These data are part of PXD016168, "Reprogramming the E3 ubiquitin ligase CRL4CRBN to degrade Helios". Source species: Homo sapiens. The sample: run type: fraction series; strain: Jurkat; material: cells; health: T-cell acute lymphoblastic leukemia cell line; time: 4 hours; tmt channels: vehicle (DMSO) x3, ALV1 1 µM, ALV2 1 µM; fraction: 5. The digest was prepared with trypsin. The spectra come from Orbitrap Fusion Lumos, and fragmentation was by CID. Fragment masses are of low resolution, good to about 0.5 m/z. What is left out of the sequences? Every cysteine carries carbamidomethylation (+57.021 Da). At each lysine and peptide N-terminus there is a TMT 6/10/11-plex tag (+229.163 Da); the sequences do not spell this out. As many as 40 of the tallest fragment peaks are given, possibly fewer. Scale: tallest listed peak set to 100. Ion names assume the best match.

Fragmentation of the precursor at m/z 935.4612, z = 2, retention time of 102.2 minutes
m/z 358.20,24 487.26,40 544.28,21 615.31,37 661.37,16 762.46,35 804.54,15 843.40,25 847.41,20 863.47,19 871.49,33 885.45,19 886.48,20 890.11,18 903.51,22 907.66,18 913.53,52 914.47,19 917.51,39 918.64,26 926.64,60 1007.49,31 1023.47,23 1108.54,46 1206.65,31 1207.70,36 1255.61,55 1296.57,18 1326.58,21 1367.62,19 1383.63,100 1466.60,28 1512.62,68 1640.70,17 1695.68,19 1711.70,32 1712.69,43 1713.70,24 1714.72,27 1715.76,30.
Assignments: y7 = 661.37, y8 +W = 847.41, y9 +C = 1007.49, y10 +T = 1108.54, y11 +F = 1255.61, y12 +A = 1326.58, y13 +G = 1383.63, y14 +E = 1512.62, b1 +Q = 358.20, b2 +E = 487.26, b3 +G = 544.28, b4 +A = 615.31, b5 +F = 762.46, b6 +T = 863.47, b7 +C = 1023.47, b9 +WS = 1296.57, b10 +A = 1367.62, b11 +V = 1466.60, b14 +TGA = 1695.68, p-H2O 2+ = 926.64
Likeliest peptide: QEGAFTCWSAVTGAR
Conf.: very high, 99%
Chemical formula: C78[13C]4H125N22[15N]O25S
Mass error: +1.9 ppm
Matched intensity: 56%
Backbone bonds with an ion: 12 of 14
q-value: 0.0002
Precursor neutral mass: 1868.908 Da
Order not fixed by the main ion series: T12-A14